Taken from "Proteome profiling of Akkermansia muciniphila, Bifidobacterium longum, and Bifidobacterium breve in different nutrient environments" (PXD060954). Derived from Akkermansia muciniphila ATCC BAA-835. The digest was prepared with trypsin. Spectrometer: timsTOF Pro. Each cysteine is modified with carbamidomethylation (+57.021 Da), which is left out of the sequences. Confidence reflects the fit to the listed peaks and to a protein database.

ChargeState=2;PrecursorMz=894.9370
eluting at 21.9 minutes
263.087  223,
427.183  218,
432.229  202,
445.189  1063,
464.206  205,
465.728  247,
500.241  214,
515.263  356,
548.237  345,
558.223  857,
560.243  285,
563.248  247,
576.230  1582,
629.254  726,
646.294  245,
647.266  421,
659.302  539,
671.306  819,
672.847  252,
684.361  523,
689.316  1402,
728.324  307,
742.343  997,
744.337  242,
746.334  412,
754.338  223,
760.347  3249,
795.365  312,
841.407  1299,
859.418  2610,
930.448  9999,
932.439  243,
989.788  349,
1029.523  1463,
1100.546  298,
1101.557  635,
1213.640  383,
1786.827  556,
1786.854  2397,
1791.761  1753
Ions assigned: 930.448 is y8, 465.728 is y8 2+, 1029.523 is y9 +V, 515.263 is y9 2+, 1100.546 is y10 +A, 1213.640 is y11 +L, 672.847 is y12 2+ +M, 445.189 is b4, 576.230 is b5 +M, 689.316 is b6 +L, 760.347 is b7 +A, 859.418 is b8 +V, 427.183 is b4-H2O, 558.223 is b5-H2O, 671.306 is b6-H2O, 742.343 is b7-H2O, 841.407 is b8-H2O, 548.237 is a5
Possible identities:
  SIDEMLAVPDLAEETR (high, 90%)
Monoisotopic mass: 1787.8611 Da; Precursor error: -0.9 ppm; Share of listed intensity explained: 71%; Cleavages seen: 5 of 15; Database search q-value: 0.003; Order not shown by the fragments: S1-E4, P9-R16